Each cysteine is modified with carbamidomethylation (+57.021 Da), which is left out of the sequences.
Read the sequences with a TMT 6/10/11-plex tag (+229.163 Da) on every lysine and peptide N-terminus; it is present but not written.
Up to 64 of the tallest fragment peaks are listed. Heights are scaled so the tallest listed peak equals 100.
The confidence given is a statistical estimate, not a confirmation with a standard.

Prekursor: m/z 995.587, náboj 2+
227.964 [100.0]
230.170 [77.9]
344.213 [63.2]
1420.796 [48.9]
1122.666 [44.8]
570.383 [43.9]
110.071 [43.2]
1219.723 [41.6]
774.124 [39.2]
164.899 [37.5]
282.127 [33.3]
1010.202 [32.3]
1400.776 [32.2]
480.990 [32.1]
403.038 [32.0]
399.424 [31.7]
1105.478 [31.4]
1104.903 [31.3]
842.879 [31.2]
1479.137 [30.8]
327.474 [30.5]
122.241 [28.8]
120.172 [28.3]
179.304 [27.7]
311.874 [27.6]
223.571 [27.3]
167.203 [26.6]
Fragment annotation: 344.213 b1, 570.383 b3, 1122.666 y10, 1219.723 y11, 1420.796 y13
Suggested sequence: NLLNSPPPLLN(deam)TPTLR - 35%
Observed mass: 1989.159 Da

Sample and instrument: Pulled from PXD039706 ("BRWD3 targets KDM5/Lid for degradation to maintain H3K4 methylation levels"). Biological source: Drosophila melanogaster. Experimental condition: material: embryos; time: 18-24 h after egg laying; extract: anti-HA immunoprecipitation; mixed conditions: BRWD3-HA IP and Oregon-R control IP, 3 replicates each. The digestion used trypsin. For these measurements the instrument was Orbitrap Fusion and fragmentation was done by HCD.